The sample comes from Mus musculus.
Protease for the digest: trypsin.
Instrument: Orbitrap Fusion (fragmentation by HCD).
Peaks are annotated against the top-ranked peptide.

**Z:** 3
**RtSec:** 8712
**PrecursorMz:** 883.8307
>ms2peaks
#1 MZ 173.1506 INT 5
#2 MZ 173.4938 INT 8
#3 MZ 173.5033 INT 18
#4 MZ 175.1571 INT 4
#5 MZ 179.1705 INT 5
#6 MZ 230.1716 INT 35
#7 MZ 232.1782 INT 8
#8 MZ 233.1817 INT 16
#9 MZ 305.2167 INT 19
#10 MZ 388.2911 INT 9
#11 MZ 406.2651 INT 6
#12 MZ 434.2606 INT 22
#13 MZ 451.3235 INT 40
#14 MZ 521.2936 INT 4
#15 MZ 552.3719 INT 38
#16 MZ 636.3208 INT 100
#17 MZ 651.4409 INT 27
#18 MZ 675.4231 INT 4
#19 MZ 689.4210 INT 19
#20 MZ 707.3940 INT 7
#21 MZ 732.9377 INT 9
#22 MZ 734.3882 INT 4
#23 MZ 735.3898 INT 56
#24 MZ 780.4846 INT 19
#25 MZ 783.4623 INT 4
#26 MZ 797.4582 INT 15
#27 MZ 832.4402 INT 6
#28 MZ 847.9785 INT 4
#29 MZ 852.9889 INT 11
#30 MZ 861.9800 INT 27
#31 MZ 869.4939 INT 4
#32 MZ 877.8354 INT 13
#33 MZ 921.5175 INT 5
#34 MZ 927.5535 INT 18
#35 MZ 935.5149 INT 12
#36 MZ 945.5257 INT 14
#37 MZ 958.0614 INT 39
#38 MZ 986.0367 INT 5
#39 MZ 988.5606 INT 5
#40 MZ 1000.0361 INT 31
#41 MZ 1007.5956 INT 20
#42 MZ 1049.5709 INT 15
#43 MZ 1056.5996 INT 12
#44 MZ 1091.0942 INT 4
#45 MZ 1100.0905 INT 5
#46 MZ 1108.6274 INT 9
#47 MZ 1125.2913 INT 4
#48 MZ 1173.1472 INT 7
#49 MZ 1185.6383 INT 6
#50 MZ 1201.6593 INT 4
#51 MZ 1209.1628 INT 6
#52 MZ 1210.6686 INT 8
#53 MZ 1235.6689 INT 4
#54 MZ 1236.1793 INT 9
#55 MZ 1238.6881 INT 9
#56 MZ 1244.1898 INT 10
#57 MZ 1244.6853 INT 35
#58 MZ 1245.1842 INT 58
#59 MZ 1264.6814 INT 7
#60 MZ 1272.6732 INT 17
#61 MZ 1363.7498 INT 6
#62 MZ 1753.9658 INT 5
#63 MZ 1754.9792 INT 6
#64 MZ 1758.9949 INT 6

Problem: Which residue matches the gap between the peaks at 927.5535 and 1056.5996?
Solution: The spacing of 129.0461 matches glutamate (E), whose residue mass is 129.0426.

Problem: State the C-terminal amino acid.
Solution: Lysine, K.

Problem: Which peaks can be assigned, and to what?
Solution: 305.2167 is tag ion | 406.2651 is a1 | 434.2606 is b1 | 451.3235 is y1 | 521.2936 is b2 | 552.3719 is y2 | 636.3208 is b3 | 651.4409 is y3 | 689.4210 is b7++ | 707.3940 is a4 | 732.9377 is b8++ | 735.3898 is b4 | 780.4846 is y4 | 797.4582 is b9++ | 832.4402 is b5 | 852.9889 is y9++ | 861.9800 is b10++ | 877.8354 is prec-H2O+++ | 927.5535 is y5 | 935.5149 is b11++ | 945.5257 is b6 | 958.0614 is y11++ | 1000.0361 is b12++ | 1007.5956 is y12++ | 1049.5709 is b13++ | 1056.5996 is y6 | 1091.0942 is b14-H2O++ | 1100.0905 is b14++ | 1108.6274 is y14++ | 1185.6383 is y7 | 1272.6732 is y8

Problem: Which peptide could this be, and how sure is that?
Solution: (tmtpro)-ESDVPLK(tmtpro)SEEFEVTK(tmtpro) - 0.99